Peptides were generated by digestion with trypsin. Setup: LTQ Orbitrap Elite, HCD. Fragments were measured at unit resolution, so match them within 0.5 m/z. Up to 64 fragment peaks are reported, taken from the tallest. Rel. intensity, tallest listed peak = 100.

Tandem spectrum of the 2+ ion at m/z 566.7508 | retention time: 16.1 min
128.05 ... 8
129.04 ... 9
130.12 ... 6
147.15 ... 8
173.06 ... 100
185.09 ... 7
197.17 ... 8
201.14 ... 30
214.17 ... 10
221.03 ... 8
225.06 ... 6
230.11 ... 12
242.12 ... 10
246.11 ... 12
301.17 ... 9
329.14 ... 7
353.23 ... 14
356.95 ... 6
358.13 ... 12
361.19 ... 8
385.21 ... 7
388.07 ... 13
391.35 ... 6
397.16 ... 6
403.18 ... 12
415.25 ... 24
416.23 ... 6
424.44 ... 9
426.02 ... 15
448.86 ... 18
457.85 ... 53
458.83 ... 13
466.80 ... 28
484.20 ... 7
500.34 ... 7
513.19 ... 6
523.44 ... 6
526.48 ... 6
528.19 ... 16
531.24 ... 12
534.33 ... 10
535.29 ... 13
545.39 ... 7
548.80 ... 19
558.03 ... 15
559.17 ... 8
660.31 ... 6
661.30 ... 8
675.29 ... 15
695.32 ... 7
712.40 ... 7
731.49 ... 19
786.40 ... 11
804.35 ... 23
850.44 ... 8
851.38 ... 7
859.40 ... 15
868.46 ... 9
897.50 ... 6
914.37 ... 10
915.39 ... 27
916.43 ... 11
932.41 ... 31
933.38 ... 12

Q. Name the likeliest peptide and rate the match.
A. SIQEM[Oxidation]LGHSD
ID confidence: 99%

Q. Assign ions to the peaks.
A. 173.06 -> a2, 201.14 -> b2, 221.03 -> y2, 301.17 -> a3, 358.13 -> y3, 397.16 -> y4-H2O, 415.25 -> y4, 416.23 -> y4 isotope, 457.85 -> y8-H2O^2, 466.80 -> y8^2, 523.44 -> y9^2, 528.19 -> y5, 558.03 -> prec-H2O^2, 675.29 -> y6, 804.35 -> y7, 914.37 -> y8-H2O, 915.39 -> y8-NH3, 916.43 -> y8-NH3 isotope, 932.41 -> y8, 933.38 -> y8 isotope

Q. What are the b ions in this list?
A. b2.